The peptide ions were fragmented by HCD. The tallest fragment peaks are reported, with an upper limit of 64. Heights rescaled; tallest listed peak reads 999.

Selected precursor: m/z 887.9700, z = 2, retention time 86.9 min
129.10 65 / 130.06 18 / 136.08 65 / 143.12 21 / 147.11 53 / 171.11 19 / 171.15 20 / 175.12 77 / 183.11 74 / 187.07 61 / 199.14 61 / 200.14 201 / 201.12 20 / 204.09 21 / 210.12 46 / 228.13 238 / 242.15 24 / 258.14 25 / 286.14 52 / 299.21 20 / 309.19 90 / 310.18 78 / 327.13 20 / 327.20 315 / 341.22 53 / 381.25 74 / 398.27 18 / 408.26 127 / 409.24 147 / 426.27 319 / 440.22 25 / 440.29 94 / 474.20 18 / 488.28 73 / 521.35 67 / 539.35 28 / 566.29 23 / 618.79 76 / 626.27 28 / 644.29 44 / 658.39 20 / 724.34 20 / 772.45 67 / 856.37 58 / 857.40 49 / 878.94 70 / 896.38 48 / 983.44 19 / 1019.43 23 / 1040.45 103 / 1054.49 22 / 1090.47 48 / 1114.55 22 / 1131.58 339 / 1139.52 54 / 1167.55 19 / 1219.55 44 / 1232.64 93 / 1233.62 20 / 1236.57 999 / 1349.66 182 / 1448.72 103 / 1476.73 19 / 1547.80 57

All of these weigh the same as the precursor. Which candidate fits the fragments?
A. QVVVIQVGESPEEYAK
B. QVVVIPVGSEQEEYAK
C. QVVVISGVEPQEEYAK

Best fit: B
Totals of matched b and y ions: 10 for A, 12 for B and 10 for C.

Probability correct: 0.99
Matched peaks:
ion	m/z
y1-H2O	129.10
imm Y	136.08
y1	147.11
internal VV-CO	171.15
internal VV	199.14
a2	200.14
y2-NH3	201.12
b2-H2O	210.12
b2	228.13
a3	299.21
b3-H2O	309.19
b3-NH3	310.18
b3	327.20
b4-H2O	408.26
b4-NH3	409.24
b4	426.27
b5-H2O	521.35
b5	539.35
y11++	618.79
y9	1040.45
y10	1139.52
y11-NH3	1219.55
y11	1236.57
y12	1349.66
y13	1448.72
y14	1547.80